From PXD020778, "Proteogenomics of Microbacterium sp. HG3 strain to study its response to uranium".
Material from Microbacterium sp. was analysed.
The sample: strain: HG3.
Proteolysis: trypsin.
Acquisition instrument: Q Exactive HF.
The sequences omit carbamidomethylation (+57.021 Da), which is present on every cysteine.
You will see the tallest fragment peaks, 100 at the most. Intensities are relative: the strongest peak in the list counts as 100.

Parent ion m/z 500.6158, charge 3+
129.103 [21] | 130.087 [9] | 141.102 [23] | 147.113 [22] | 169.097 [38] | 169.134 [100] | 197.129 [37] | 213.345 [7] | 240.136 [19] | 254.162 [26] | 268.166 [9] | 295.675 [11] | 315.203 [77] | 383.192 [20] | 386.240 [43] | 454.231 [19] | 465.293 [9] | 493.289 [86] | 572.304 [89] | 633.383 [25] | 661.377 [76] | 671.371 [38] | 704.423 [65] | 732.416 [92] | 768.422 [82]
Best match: PRPAAPAAPVADAPAK - confident
Mods: none; Calculated mass: 1498.8256 Da; Error: -0.0 ppm; Intensity explained: 99%; Bond coverage: 10 of 15; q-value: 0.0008
Annotated peaks:
- y1-H2O, 129.103
- y1-NH3, 130.087
- PA-CO internal, 141.102
- y1, 147.113
- PA internal, 169.097
- PV-CO internal, 169.134
- PV internal, 197.129
- PAA internal, 240.136
- b2, 254.162
- APV internal, 268.166
- b6++, 295.675
- y3, 315.203
- PVAD internal, 383.192
- y4, 386.240
- PVADA internal, 454.231
- a5, 465.293
- b5, 493.289
- y6, 572.304
- a7, 633.383
- b7, 661.377
- y7, 671.371
- a8, 704.423
- b8, 732.416
- y8, 768.422